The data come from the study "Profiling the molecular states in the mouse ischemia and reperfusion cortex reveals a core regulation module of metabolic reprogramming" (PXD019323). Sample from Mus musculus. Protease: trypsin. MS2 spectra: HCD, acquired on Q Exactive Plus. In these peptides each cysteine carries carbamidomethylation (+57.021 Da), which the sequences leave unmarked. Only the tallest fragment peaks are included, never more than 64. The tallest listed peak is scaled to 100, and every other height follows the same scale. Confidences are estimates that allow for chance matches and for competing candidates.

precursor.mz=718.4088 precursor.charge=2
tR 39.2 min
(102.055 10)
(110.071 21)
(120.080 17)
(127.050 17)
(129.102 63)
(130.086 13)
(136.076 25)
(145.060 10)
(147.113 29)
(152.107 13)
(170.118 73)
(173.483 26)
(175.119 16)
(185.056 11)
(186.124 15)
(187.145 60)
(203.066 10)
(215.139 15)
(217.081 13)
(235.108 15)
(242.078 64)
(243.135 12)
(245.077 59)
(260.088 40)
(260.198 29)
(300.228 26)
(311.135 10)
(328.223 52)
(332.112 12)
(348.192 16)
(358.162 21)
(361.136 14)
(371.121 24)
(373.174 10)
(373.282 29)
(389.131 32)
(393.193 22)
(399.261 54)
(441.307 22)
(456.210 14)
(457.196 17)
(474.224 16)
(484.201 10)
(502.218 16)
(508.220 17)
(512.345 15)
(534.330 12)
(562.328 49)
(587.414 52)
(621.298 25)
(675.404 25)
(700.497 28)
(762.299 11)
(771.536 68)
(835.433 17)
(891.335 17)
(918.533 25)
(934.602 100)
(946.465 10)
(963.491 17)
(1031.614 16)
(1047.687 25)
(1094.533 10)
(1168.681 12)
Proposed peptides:
#1 GSDELYAIK(+86.04)ILK, probability 0.90
Modified residues: hydroxyisobutyrylation on K9
Theoretical neutral mass: 1434.7970 Da
Precursor error: +4.2 ppm
Matched intensity: 55%
Protein: Protein kinase C gamma type (Prkcg, P63318)
Matched peaks: 147.113 = y1; 260.198 = y2; 373.282 = y3; 587.414 = y4; 700.497 = y5; 771.536 = y6; 934.602 = y7; 1047.687 = y8; 145.060 = b2; 260.088 = b3; 389.131 = b4; 502.218 = b5; 129.102 = y1-H2O; 130.086 = y1-NH3; 127.050 = b2-H2O; 242.078 = b3-H2O; 371.121 = b4-H2O; 484.201 = b5-H2O; 361.136 = a4; 474.224 = a5; 332.112 = SDE internal; 348.192 = LYA internal; 358.162 = DEL internal; 399.261 = AIK(+86.04) internal; 441.307 = IK(+86.04)I internal; 512.345 = AIK(+86.04)I internal; 562.328 = YAIK(+86.04) internal; 102.055 = E immonium; 136.076 = Y immonium